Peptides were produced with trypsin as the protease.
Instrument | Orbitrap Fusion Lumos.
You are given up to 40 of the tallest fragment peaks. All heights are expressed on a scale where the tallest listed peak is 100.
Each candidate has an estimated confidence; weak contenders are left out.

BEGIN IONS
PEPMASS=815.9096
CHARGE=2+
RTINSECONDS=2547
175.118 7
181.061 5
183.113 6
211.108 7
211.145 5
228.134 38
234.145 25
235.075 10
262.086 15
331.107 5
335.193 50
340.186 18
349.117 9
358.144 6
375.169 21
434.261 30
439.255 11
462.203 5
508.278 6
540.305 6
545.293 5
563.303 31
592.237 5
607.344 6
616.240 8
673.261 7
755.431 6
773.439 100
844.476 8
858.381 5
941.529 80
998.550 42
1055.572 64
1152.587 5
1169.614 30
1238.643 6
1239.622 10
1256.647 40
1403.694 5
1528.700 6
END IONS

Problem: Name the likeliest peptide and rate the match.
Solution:
1. LNM[Oxidation]SNGGPAPIEVTSK: 99%

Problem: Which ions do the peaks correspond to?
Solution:
m/z 234.15: y2
m/z 335.19: y3
m/z 434.26: y4
m/z 563.30: y5
m/z 773.44: y7
m/z 844.48: y8
m/z 941.53: y9
m/z 998.55: y10
m/z 1055.57: y11
m/z 1169.61: y12
m/z 1256.65: y13
m/z 1403.69: y14
m/z 228.13: b2
m/z 375.17: b3
m/z 462.20: b4
m/z 858.38: b9
m/z 545.29: y5-H2O
m/z 755.43: y7-H2O
m/z 1152.59: y12-NH3
m/z 1238.64: y13-H2O
m/z 1239.62: y13-NH3
m/z 211.11: b2-NH3
m/z 358.14: b3-NH3
m/z 616.24: b6-NH3
m/z 673.26: b7-NH3
m/z 211.15: int. PI
m/z 235.08: int. M[Oxidation]S
m/z 262.09: int. NM[Oxidation]
m/z 331.11: int. NM[Oxidation]S-H2O
m/z 340.19: int. PIE
m/z 349.12: int. NM[Oxidation]S
m/z 439.26: int. PIEV
m/z 508.28: int. PAPIE
m/z 540.31: int. PIEVT
m/z 607.34: int. PAPIEV

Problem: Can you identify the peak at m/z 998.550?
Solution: The peak at m/z 998.550 is assigned to y10, which represents the last 10 residues (GPAPIEVTSK), charge 1+.

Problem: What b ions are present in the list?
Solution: b2, b3, b4 and b9.

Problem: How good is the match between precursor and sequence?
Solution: The error is +0.9 ppm relative to the theoretical m/z of 815.9089.